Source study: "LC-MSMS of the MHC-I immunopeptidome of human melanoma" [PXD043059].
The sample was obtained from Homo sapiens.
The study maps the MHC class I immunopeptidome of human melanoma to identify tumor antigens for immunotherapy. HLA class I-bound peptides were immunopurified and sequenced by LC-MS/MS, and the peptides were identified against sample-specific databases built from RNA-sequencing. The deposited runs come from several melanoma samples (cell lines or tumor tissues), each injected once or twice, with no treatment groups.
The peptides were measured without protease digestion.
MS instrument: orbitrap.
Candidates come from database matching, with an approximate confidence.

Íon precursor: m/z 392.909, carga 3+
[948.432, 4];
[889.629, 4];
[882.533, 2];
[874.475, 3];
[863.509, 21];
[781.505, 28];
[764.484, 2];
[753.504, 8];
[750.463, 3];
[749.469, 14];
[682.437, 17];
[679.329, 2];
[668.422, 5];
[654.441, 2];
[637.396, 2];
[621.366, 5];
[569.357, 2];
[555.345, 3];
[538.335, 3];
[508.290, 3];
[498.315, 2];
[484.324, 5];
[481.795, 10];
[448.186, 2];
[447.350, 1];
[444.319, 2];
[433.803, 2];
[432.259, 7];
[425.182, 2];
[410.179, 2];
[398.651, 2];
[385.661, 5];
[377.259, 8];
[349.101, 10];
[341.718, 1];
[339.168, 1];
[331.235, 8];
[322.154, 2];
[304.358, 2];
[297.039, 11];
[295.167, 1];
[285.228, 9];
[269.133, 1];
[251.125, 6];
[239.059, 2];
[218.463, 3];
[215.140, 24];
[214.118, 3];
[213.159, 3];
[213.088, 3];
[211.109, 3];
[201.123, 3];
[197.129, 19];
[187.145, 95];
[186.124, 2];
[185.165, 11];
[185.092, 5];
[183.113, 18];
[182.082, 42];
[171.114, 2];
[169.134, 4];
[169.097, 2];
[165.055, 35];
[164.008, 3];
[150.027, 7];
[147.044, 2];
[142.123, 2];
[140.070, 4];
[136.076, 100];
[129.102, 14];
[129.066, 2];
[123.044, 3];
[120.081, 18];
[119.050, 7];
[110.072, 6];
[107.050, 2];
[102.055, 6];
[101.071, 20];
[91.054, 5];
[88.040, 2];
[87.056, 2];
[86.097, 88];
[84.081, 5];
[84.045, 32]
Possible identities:
1. TLVNKRIGLY (prob. 99%)
PTMs: none | Chemical formula: C54H93N15O14 | Theoretical neutral mass: 1175.7026 Da | Share of listed intensity explained: 55% | Bonds covered: 7 of 9 | Protein: Dolichyl-diphosphooligosaccharide--protein glycosyltransferase subunit 1 (RPN1, P04843) | Position in protein: 484-493 | Organism: Homo sapiens | Precursor neutral mass: 1175.705 Da | Stretches of unproven order: R6-G8
Peak identities: imm. K-NH3 = 84.081; imm. L/I = 86.097; imm. N = 87.056; imm. Y = 136.076; internal-IG = 171.114; y1 = 182.082; internal-LV-CO = 185.165; internal-VN-CO = 186.124; a2 = 187.145; b2-H2O = 197.129; internal-LV = 213.159; internal-VN = 214.118; b2 = 215.140; y2 = 295.167; y7++ = 432.259; y8++ = 481.795; b9++ = 498.315; y9++ = 538.335; y5 = 621.366; y6 = 749.469; y7 = 863.509